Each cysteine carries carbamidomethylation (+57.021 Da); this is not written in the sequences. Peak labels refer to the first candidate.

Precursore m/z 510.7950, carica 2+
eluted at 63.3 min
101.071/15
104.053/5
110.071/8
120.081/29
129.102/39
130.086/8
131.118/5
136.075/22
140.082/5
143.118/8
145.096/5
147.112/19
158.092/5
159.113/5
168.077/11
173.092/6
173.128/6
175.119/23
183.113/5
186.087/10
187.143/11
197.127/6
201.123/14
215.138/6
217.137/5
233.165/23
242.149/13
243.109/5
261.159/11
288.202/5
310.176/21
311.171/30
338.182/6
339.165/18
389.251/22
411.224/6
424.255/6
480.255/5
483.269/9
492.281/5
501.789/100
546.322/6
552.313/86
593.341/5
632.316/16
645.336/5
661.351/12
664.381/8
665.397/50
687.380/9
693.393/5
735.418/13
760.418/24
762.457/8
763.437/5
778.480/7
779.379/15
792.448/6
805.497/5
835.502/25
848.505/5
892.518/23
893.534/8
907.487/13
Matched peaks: 101.071: a1; 136.075: imm. Y; 158.092: a2; 168.077: b2-H2O; 175.119: y1; 186.087: b2; 187.143: internal TL-CO; 197.127: internal TL-H2O; 215.138: internal TL; 243.109: b3; 288.202: y2; 338.182: b4-H2O; 339.165: b4-NH3; 389.251: y3; 501.789: parent-H2O++; 552.313: y4; 665.397: y5; 778.480: y6; 835.502: y7; 892.518: y8
Assignment: QGGLIYTLR 99%
Modifications: none
Calculated monoisotopic mass: 1019.5764 Da
Precursor error: -0.9 ppm
Cleavages seen: 8 of 8
From protein: FHA domain-containing protein (DWX27_05080, A0A3E4L223)
Residues: 123-131
Organism: Bacteroides intestinalis
Stretches of unproven order: none

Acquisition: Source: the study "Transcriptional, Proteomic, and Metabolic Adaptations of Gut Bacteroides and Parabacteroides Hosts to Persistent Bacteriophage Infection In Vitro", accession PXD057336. Proteolytic enzyme: trypsin. For these measurements the instrument was Orbitrap Exploris 480 and fragmentation was done by HCD.